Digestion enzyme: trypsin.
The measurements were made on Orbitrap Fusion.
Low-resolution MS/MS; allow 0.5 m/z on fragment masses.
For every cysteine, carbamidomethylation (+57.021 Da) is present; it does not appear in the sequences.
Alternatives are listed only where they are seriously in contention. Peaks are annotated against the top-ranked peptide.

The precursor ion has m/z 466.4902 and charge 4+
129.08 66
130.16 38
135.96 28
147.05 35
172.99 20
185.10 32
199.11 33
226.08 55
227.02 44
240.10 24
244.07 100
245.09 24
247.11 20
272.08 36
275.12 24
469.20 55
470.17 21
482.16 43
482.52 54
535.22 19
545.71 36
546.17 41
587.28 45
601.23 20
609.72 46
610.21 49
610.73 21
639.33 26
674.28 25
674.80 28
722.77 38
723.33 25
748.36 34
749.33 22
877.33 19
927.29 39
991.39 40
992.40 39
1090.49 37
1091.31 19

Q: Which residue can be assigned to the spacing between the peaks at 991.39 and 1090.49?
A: Between the peaks lies a gap of 99.10, matching valine (V), for which the residue mass is 99.07.

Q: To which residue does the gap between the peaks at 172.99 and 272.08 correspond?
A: The gap is 99.09, which matches valine (V), residue mass 99.07.

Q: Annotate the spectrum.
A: 129.08 = y1-H2O, 135.96 = imm Y, 147.05 = y1, 172.99 = b2, 244.07 = a3, 272.08 = b3, 275.12 = y3, 482.52 = y13+++, 535.22 = y5, 546.17 = y10++, 601.23 = y11-NH3++ or y11-H2O++, 610.21 = y11++, 674.80 = y12++, 722.77 = y13++, 748.36 = y7, 877.33 = y8, 991.39 = y9, 1090.49 = y10, 1091.31 = y10 13C

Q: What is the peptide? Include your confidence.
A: {"DGVFPEKVNEGRPYAGK": "99%"}

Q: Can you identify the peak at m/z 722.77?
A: m/z 722.77, ion y13++, the last 13 residues (PEKVNEGRPYAGK), charge 2+.

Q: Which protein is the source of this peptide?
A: Photosystem I reaction center subunit II (Tery_3791, Q10Y37), residues 102 to 118.

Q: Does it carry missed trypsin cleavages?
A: The count is 1, after K7.

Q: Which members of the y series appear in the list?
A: y1, y3, y5, y7, y8, y9, y10, y11, y12 and y13.